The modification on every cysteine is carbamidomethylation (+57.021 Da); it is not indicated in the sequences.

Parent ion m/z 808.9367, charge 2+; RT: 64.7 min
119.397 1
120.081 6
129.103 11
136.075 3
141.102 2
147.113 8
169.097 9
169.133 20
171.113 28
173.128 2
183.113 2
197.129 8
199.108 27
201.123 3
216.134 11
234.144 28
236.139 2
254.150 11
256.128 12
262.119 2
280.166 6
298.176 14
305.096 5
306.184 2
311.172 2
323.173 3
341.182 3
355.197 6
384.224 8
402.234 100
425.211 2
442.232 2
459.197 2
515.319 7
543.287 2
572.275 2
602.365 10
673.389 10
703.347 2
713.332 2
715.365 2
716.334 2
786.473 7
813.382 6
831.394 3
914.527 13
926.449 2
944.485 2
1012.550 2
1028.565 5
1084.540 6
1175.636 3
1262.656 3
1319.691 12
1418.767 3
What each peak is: 147.113 y1; 234.144 y2; 402.234 y4; 515.319 y5; 673.389 y7; 786.473 y8; 914.527 y10; 1028.565 y11; 1175.636 y12; 1262.656 y13; 1319.691 y14; 1418.767 y15; 199.108 b2; 298.176 b3; 355.197 b4; 442.232 b5; 703.347 b7; 831.394 b9; 944.485 b10; 129.103 y1-H2O; 216.134 y2-H2O; 384.224 y4-H2O; 280.166 b3-H2O; 813.382 b9-H2O; 1084.540 b12-H2O; 171.113 a2; 141.102 int PA-CO; 169.097 int PA; 169.133 int PV-CO; 173.128 int SL-CO; 183.113 int SL-H2O; 197.129 int PV; 201.123 int SL; 254.150 int PVG; 256.128 int PAS; 262.119 int FN; 341.182 int PVGS; 120.081 imm. F
Best candidate: TPVGSFNGALASLPASK (confidence 99%)
Modified residues: none | Formula: C72H117N19O23 | Theoretical neutral mass: 1615.8570 Da | Error: +1.2 ppm | Explained intensity: 90% | Bonds covered: 12 of 16 | Order not fixed by the main ion series: T1-P2, G8-A9, A11-S12, P14-A15

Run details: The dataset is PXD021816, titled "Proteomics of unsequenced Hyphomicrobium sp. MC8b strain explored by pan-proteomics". Biological source: Hyphomicrobium sp. MC8b. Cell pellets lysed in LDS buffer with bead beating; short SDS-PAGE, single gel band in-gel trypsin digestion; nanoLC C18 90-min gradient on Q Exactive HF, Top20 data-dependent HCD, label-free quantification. Recorded for this sample: strain: MC8b; material: cells; medium: mineral minimal medium; time: exponential phase; genome: PRJEB40967. Proteolysis: trypsin. Tandem mass spectra were obtained on Q Exactive HF.